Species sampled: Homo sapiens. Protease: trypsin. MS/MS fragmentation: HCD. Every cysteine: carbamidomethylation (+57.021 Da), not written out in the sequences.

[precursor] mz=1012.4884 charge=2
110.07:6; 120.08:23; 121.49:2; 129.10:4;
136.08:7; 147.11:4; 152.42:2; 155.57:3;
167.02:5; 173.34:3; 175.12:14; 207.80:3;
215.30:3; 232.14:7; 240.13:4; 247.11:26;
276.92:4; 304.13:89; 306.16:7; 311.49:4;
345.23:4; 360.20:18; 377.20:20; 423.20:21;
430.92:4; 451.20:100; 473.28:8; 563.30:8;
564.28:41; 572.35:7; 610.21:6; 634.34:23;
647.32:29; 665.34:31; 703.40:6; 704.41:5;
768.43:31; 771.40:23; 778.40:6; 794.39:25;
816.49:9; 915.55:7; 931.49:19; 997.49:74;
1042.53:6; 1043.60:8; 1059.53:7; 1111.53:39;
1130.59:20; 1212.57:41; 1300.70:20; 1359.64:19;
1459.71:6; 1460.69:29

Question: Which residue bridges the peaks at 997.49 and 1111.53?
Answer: The gap equals 114.04 and corresponds to asparagine (N), which has a residue mass of 114.04.

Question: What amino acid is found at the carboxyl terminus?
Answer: Arginine, R.

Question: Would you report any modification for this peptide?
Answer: The answer is yes: acetylation on the N-terminus.

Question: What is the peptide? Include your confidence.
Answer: [+42.0106]-GFGFITFTNPEHASVAMR
Estimated confidence: confident, 99%

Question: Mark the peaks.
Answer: 175.12 -> y_1 +R, 306.16 -> y_2 +M, 377.20 -> y_3 +A, 563.30 -> y_5 +SV, 634.34 -> y_6 +A, 771.40 -> y_7 +H, 997.49 -> y_9 +PE, 1111.53 -> y_10 +N, 1212.57 -> y_11 +T, 1359.64 -> y_12 +F, 1460.69 -> y_13 +T, 247.11 -> b_2 +[+42.0106]-GF, 304.13 -> b_3 +G, 451.20 -> b_4 +F, 564.28 -> b_5 +I, 665.34 -> b_6 +T, 778.40 -> y_14-18^2, 647.32 -> b_6-18, 794.39 -> b_7-18, 423.20 -> a_4, 110.07 -> imm H, 120.08 -> imm F

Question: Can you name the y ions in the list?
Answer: y1, y2, y3, y5, y6, y7, y9, y10, y11, y12 and y13.